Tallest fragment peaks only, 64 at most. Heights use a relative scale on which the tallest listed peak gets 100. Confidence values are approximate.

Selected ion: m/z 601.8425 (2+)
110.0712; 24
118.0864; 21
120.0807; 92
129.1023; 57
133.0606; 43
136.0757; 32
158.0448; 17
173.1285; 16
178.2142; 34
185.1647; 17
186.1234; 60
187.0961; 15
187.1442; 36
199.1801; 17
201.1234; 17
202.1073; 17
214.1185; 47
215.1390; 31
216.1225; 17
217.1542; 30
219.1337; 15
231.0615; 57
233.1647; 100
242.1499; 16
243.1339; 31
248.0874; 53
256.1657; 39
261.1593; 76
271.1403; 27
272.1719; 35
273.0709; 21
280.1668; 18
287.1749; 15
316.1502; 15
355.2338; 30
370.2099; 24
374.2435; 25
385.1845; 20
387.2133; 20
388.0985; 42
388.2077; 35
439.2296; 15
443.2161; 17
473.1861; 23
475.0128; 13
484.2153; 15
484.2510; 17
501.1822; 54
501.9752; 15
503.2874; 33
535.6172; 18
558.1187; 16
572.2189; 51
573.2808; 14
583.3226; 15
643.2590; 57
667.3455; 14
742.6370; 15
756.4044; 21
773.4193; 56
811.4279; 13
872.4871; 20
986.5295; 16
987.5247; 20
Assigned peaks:
118.0864 → y1
120.0807 → imm. F
217.1542 → y2
233.1647 → a2
261.1593 → b2
271.1403 → int VNG
370.2099 → int VNGV
374.2435 → b3
385.1845 → int NGVN
503.2874 → b4
773.4193 → b7
811.4279 → y8-H2O
872.4871 → b8
986.5295 → b9
987.5247 → b9+i
Best hit: FLIEVNGVNVV
Conf.: secure, 99%
Mods: none
Molecular formula: C56H91N13O16
Theoretical neutral mass: 1201.6707 Da
Cleavages seen: 7 of 10
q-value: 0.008
From protein: SH3 and multiple ankyrin repeat domains protein 3 (SHANK3, Q9BYB0)
Position in protein: 704-714
Order not shown by the fragments: F1-L2, V5-G7

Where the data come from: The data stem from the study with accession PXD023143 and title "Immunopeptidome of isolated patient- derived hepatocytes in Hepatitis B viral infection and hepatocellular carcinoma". Sampled organism(s): Homo sapiens. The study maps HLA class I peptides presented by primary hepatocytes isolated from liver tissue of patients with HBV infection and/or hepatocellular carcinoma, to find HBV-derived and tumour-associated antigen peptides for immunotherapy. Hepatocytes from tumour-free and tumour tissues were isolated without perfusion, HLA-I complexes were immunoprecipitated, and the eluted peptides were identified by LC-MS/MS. Experimental condition: extract: HLA-I bound peptides (immunoprecipitation). Note that the peptides were measured with no protease digestion. The instrument was Orbitrap Fusion Lumos, and the fragmentation method was HCD.